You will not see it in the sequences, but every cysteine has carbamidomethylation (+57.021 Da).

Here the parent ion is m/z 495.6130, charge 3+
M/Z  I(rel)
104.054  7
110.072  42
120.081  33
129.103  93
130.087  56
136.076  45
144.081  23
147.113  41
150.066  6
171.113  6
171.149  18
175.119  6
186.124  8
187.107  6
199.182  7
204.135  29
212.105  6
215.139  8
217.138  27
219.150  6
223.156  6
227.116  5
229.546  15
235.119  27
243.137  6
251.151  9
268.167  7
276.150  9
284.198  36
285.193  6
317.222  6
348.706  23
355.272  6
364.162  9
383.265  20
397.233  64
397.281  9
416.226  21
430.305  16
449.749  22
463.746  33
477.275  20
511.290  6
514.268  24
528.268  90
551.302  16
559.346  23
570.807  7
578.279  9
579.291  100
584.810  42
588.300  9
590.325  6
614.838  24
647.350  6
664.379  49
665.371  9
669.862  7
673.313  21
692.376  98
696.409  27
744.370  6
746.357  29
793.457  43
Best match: SRTAYLPHELLGK
ID confidence: 99%
Lower-ranked matches: none
PTMs: none
Chemical formula: C67H109N19O19
Error: +1.7 ppm
Share of listed intensity explained: 71%
Protein: Small ribosomal subunit protein mS29 (Dap3, Q9ER88)
Protein's organism: Mus musculus
Neutral mass: 1483.817 Da
Labelled peaks: y1 = 147.113; y2 = 204.135; y3 = 317.222; y4 = 430.305; y5 = 559.346; y6 = 696.409; y6^2 = 348.706; y7 = 793.457; y7^2 = 397.233; b4 = 416.226; b5 = 579.291; b6 = 692.376; b8^2 = 463.746; b9^2 = 528.268; b10^2 = 584.810; b12^2 = 669.862; y1-18 = 129.103; y1-17 = 130.087; y2-18 = 186.124; y2-17 = 187.107; b2-17 = 227.116; a6 = 664.379; internal-LG = 171.113; internal-EL-28 = 215.139; internal-PH = 235.119; internal-EL = 243.137; internal-LLG = 284.198; internal-PHE = 364.162; internal-PHELLG = 647.350; Imm-H = 110.072; Imm-Y = 136.076

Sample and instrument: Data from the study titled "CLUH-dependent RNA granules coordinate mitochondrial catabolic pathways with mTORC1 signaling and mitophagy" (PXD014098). Sample origin: Mus musculus. Experimental condition: material: primary hepatocytes; genotype: liver-specific Cluh knockout. The protein sample was treated with trypsin for digestion. Recorded with HCD fragmentation (instrument: Q Exactive).